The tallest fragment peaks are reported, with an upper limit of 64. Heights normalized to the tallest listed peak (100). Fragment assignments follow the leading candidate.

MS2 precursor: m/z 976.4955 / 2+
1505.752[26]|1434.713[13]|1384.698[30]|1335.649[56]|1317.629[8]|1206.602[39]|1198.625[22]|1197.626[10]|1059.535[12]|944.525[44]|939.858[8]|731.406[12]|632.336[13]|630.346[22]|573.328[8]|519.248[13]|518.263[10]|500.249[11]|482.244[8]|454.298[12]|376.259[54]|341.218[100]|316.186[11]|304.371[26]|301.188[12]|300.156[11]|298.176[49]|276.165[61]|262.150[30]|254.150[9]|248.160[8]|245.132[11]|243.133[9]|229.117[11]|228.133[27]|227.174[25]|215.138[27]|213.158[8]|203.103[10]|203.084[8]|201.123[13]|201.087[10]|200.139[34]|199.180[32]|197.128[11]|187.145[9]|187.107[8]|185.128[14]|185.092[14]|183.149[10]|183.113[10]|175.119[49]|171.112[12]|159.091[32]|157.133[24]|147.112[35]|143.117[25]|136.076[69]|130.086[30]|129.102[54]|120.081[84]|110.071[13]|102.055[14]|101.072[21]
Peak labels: 102.055 (immonium E), 120.081 (immonium F), 175.119 (y1), 185.092 (b2-H2O), 203.103 (b2), 262.150 (y2), 298.176 (b3-H2O), 300.156 (int AVE), 316.186 (b3), 500.249 (b5-H2O), 518.263 (b5), 519.248 (y5), 632.336 (y6), 731.406 (y7), 944.525 (y10), 1059.535 (y11), 1206.602 (y12), 1317.629 (y13-H2O), 1335.649 (y13), 1434.713 (y14), 1505.752 (y15)
Plausible peptides:
#1 TTIMAVEFDGGVVLAADSR (confidence 99%)
Modified residues: none
Calculated mass: 1950.9721 Da
Matched intensity: 35%
Neutral mass: 1950.976 Da
Cleavage: one end was not made by the enzyme
Residues whose order the peaks leave open: G10-V12, A15-D17

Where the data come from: Sample species: Prorocentrum donghaiense. Metaproteomic comparison of field-collected cells of the bloom-forming marine dinoflagellate Prorocentrum donghaiense at non-bloom, mid-bloom and late-bloom stages, asking how high biomass growth is sustained under low CO2 and inorganic nutrients. The deposited runs appear to be high-pH fractions of peptide samples. Trypsin digestion, Strata-X C18 desalting, high-pH reversed-phase fractionation into 10 fractions, each analysed twice by nano-LC-MS/MS on a Q Exactive HF, data-dependent top-30 acquisition, label-free. Sample details: material: cells (field phytoplankton); setting: coastal sea, dinoflagellate bloom area; extract: tryptic peptides, high-pH reversed-phase fraction. Digestion protease: trypsin. Instrument: Q Exactive HF; fragmentation: HCD.